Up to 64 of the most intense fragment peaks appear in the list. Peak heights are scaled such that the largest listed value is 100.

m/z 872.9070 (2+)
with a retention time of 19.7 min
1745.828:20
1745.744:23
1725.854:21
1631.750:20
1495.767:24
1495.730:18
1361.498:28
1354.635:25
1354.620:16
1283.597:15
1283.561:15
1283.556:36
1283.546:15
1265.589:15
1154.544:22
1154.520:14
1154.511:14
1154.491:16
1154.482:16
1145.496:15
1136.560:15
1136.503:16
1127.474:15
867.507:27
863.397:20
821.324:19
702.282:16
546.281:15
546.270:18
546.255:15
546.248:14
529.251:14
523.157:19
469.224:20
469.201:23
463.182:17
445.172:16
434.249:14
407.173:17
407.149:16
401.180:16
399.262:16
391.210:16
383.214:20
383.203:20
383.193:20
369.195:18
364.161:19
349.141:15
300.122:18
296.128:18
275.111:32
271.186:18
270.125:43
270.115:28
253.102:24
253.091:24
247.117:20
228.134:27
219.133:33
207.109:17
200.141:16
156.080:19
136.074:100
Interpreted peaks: 156.080 y1 +H, 270.115 y2 +N, 383.203 y3 +I, 546.270 y4 +Y, 863.397 y7 +DTT, 1154.511 y9 +YQ, 1283.556 y10 +E, 1354.620 y11 +A, 228.134 b3 +GGI, 391.210 b4 +Y, 253.091 y2-NH3, 529.251 y4-NH3, 1136.503 y9-H2O, 1265.589 y10-H2O, 200.141 a3, 136.074 immonium Y
Proposed peptide: GGIYAEYQDTTYINH
Assignment confidence: firm, 99%
Formula: C78H109N19O27; Share of listed intensity explained: 30%; Cleavages seen: 9 of 14; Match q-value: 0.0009; Organism: Homo sapiens; Residues whose order the peaks leave open: G1-I3, Y7-Q8, D9-T11

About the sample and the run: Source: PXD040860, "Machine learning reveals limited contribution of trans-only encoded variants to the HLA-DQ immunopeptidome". Sample organism: Homo sapiens. HLA-DQ affinity purification with SPVL3 antibody from cell pellets, acid elution, offline C18 RP-HPLC fractionation at pH 2 (2-min fractions), with iRT peptides added; nanoLC C18 gradient, TripleTOF 5600, positive mode IDA with CID. Experimental condition: run type: fraction series; strain: IHW09063; material: HLA-homozygous B lymphoblastoid cells; medium: RPMI with 15% fetal bovine serum and sodium pyruvate; extract: HLA-DQ-bound peptides (SPVL3 antibody affinity eluate); fraction: RP-HPLC fraction 20. Note that the peptides were measured with no protease digestion. Note that the instrument was TripleTOF 5600.